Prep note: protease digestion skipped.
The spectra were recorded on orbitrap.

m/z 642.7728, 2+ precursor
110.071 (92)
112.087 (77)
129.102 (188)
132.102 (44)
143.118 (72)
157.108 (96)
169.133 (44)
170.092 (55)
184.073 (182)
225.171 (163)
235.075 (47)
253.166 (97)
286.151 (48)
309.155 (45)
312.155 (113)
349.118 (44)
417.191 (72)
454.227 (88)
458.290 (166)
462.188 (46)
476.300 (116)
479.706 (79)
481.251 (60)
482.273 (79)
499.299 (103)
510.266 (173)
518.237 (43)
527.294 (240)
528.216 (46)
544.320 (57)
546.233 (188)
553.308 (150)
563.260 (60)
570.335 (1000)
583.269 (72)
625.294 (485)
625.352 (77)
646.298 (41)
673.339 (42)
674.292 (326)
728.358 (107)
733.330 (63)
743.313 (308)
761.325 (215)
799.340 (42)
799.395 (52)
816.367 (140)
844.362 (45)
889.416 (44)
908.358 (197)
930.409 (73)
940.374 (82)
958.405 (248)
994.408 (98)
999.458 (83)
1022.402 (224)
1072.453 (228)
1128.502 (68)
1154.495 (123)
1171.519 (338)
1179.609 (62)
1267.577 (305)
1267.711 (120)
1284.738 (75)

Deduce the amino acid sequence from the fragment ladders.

Precursor m/z = 642.7728, charge = 2+, neutral mass = 1283.531 Da.

b series from the N-terminal end, starting value H+ (1.007):
b2 286.151: +285.144 = tentatively E + R, or V + W, order unknown
b3 417.191: +131.040 = M
b4 546.233: +129.042 = E
b5 674.292: +128.059 = Q
b6 761.325: +87.033 = S
b7 908.358: +147.033 = M(+15.99)
b8 1022.402: +114.044 = N
Difference between MH+ less water and the last b ion: 244.13 = tentatively F + P, or L/I + M, order unknown

Result: (285.144 Da)MEQSM[+15.9949]N(244.13 Da), incomplete where a mass is shown.

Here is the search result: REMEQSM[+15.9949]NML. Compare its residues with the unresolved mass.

The gap of 285.144 is RE, calculated 285.144.
The gap of 244.13 is ML, calculated 244.125.
Whole peptide: calculated 1283.531 Da, measured 1283.531.

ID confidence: 99%
Peak annotations:
674.292  b5
743.313  b6-H2O
958.405  b8-CH4SO
1022.402  b8
761.325  b6
908.358  b7
546.233  b4
994.408  a8
112.087  imm(R-NH3)
417.191  b3
733.330  a6
286.151  b2
844.362  b7-CH4SO
132.102  y1
518.237  a4
646.298  a5